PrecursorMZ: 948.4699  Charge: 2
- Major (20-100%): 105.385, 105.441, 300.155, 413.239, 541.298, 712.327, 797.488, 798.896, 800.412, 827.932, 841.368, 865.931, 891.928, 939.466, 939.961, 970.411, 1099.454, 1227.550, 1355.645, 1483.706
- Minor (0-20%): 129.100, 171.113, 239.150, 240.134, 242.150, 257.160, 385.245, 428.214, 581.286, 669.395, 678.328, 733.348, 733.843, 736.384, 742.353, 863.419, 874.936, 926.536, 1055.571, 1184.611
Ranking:
#1 LGELQKKEEEMRQMF, 0.99
Elemental formula: C81H134N22O26S2 | Backbone bonds with an ion: 14 of 14 | Order not shown by the fragments: none
Assigned peaks: {"b2": 171.113, "LQ internal": 242.150, "QK internal": 257.160, "b3": 300.155, "a4": 385.245, "b4": 413.239, "GELQ internal": 428.214, "b5": 541.298, "y4": 581.286, "b6": 669.395, "y10(2+)": 678.328, "y5": 712.327, "y11-H2O(2+)": 733.348, "y11-NH3(2+)": 733.843, "b12(2+)": 736.384, "y11(2+)": 742.353, "b7": 797.488, "y12(2+)": 798.896, "b13(2+)": 800.412, "y6": 841.368, "y13(2+)": 863.419, "b14(2+)": 865.931, "y14(2+)": 891.928, "b8": 926.536, "precursor-H2O(2+)": 939.466, "precursor-NH3(2+)": 939.961, "y7": 970.411, "b9": 1055.571, "y8": 1099.454, "b10": 1184.611, "y9": 1227.550, "y10": 1355.645, "y11": 1483.706}

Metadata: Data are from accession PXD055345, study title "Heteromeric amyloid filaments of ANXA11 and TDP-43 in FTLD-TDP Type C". The analysed material came from Homo sapiens. Conditions of this sample: material: prefrontal cortex, sarkosyl-insoluble filament extract; clinical group: FTLD-TDP type C; extract: sarkosyl-insoluble, chymotrypsin digest; fraction: 3. Proteins were proteolysed with chymotrypsin. Spectra were acquired by HCD fragmentation; the instrument was Q Exactive Plus.